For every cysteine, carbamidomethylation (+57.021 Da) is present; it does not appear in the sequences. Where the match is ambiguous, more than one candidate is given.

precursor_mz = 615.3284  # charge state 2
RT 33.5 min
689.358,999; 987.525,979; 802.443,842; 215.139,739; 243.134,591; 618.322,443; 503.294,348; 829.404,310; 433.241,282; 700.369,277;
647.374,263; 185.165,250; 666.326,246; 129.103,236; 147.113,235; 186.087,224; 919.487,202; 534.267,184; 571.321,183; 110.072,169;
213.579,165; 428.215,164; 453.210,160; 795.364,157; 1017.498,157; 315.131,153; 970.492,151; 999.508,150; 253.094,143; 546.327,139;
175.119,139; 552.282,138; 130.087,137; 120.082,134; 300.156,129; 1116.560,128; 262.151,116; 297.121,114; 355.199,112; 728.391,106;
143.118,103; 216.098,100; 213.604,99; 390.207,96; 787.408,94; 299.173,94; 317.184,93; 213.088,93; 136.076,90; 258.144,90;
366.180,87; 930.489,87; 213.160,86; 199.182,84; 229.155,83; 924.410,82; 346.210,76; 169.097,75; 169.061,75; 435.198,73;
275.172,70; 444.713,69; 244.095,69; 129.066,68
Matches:
#1 LEGQLADLQSR | firm
Elemental formula: C51H88N16O19; Theoretical neutral mass: 1228.6412 Da; Mass error: +0.9 ppm; Share of listed intensity explained: 51%; Bonds covered: 10 of 10; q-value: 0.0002; Source protein: Myosin-11a isoform X1 (myh11a, A0A8M9QFE6); Protein positions: 1264-1274; Precursor neutral mass: 1228.642 Da; Residues the ladder does not order: none
Peak assignments:
  689.358 y6
  987.525 y9
  802.443 y7
  215.139 a2
  243.134 b2
  618.322 y5
  503.294 y4
  186.087 internal GQ
  428.215 b4
  315.131 internal EGQ
  970.492 y9-NH3
  175.119 y1
  300.156 b3
  1116.560 y10
  262.151 y2
  297.121 internal EGQ-H2O
  216.098 internal QS
  390.207 y3
  299.173 internal GQL
Another precursor seems to contribute: HDLSVNEEGSQTISAQK [z=3] - y1 147.113, b2 253.094, y2 275.172, y3 346.210, b3 366.180, y4 433.241, b4 453.210, y5 546.327, b5 552.282, y6 647.374, b6 666.326, b7 795.364, y9 919.487, b8 924.410

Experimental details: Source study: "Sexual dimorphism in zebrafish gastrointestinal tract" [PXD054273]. The sample under study is from Danio rerio. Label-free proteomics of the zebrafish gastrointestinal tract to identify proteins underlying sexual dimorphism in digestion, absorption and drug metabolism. Experimental condition: material: gastrointestinal tract. The sample was digested using trypsin. MS/MS on Q Exactive HF, fragmentation by HCD.